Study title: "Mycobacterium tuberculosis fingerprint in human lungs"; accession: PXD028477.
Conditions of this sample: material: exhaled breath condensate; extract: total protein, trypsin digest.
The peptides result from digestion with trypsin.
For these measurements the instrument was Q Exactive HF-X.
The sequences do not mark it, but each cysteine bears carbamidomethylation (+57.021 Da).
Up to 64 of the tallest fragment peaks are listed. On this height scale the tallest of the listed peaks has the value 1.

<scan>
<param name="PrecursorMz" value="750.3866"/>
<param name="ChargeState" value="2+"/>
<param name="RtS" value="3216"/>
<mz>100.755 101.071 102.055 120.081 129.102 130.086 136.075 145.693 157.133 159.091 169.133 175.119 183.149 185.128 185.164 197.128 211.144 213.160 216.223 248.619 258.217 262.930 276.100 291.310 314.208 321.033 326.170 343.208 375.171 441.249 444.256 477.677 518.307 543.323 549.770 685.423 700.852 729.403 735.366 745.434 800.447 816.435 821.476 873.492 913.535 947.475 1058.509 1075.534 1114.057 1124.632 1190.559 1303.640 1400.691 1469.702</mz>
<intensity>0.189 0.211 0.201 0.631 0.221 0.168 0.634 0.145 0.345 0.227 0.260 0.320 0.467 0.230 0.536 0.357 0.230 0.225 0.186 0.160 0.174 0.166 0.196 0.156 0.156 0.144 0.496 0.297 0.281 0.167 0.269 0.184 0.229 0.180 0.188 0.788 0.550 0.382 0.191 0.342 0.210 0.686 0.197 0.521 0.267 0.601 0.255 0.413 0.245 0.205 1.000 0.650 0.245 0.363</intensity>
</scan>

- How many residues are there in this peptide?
  Residue count: 13.

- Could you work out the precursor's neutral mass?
  1498.759 Da [(m/z − 1.00728) × 2].

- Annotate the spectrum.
  - 1190.56: y10
- 816.44: y7
- 1303.64: y11
- 947.48: y8
- 700.85: y12++
- 326.17: int(PLD)
- 1075.53: y9
- 729.40: y6
- 197.13: b2
- 175.12: y1
- 343.21: y3
- 444.26: y4
- 169.13: a2
- 1058.51: y9-NH3
- 1400.69: y12
- 159.09: imm(W)
- 101.07: imm(Q)
- 543.32: y5

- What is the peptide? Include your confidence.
  VPLDQMSWVTPAR, 99%

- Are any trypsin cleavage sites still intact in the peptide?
  The peptide contains none.

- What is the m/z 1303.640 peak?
  What appears at m/z 1303.640 is y11, namely the last 11 residues (LDQMSWVTPAR), charge 1+.

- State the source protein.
  ABC transporter ATP-binding/permease protein Rv1747 (Rv1747, O65934, Mycobacterium tuberculosis), residues 792 to 804.

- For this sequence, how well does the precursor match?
  The computed m/z is 750.3874; the error is therefore -1.1 ppm.